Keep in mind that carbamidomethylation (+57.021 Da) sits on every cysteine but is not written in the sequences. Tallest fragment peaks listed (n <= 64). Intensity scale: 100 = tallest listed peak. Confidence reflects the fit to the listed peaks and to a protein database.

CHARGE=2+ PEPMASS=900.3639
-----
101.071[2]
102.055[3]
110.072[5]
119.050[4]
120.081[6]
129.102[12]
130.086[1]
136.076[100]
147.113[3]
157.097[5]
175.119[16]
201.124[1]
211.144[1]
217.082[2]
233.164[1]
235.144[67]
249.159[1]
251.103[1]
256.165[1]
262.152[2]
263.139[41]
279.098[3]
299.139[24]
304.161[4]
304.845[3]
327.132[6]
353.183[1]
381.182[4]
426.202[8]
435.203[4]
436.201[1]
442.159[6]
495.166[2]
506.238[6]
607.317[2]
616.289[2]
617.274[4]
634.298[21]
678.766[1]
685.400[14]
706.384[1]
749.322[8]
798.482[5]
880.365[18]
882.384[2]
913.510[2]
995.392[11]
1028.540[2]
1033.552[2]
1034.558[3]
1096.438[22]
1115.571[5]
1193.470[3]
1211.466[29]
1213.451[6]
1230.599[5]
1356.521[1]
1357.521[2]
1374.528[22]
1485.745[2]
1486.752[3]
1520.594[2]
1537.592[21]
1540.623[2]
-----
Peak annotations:
ion	m/z
y1	175.12
y2	304.16
y3	435.20
y4	506.24
y5	634.30
y6	749.32
y7	880.37
y8	995.39
y9	1096.44
y10	1211.47
y11	1374.53
y12	1537.59
b2	263.14
b3	426.20
y5-H2O	616.29
y5-NH3	617.27
y11-H2O	1356.52
y11-H2O²⁺	678.77
a2	235.14
int DT	217.08
int YD-CO	251.10
int YD	279.10
int YY-CO	299.14
int YY	327.13
int YYD	442.16
imm Q	101.07
imm E	102.06
imm Y	136.08
Best candidate: YVYYDTDMDQAMER
Est. probability: 0.99
PTMs: none | Elemental formula: C77H110N18O28S2 | Share of listed intensity explained: 79% | Backbone bonds with an ion: 12 of 13 | Protein: All-trans-retinol 13,14-reductase (RETSAT, Q6NUM9) | Protein positions: 409-422 | Precursor neutral mass: 1798.713 Da

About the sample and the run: Organism: Homo sapiens. The fragments were produced by HCD.